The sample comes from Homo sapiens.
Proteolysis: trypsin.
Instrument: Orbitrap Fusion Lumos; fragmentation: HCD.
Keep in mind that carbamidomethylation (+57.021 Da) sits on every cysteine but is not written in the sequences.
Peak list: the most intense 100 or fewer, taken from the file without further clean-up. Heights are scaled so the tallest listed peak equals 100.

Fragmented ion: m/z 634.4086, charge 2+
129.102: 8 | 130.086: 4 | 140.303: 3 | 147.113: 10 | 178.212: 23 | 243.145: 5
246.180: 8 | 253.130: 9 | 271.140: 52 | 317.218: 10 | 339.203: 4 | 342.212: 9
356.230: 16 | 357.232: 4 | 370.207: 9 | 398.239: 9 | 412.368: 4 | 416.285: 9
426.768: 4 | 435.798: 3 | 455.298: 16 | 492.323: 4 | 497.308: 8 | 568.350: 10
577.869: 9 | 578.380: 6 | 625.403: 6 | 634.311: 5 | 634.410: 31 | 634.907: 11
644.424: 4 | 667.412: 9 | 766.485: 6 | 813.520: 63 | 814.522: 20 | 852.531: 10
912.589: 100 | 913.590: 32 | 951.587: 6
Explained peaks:
- y1-H2O+, 129.102
- y1-NH3+, 130.086
- y1+, 147.113
- y2+, 246.180
- y3+, 317.218
- b2-NH3+, 339.203
- internal-K(gg)V, 342.212
- b2+, 356.230
- b2+ iso1, 357.232
- internal-VGLQ, 398.239
- y4+, 416.285
- b7++, 426.768
- b3+, 455.298
- y10++, 577.869
- b5+, 625.403
- p++, 634.410
- p++ iso1, 634.907
- y8+, 813.520
- y8+ iso1, 814.522
- b7+, 852.531
- y9+, 912.589
- y9+ iso1, 913.590
Leading candidate: LK(gg)VGLQVVAVK
Certainty: secure, 99%
Elemental formula: C58H106N16O15
Mass error: +0.2 ppm
Bonds covered: 8 of 10
Species: Homo sapiens
Measured neutral mass: 1266.803 Da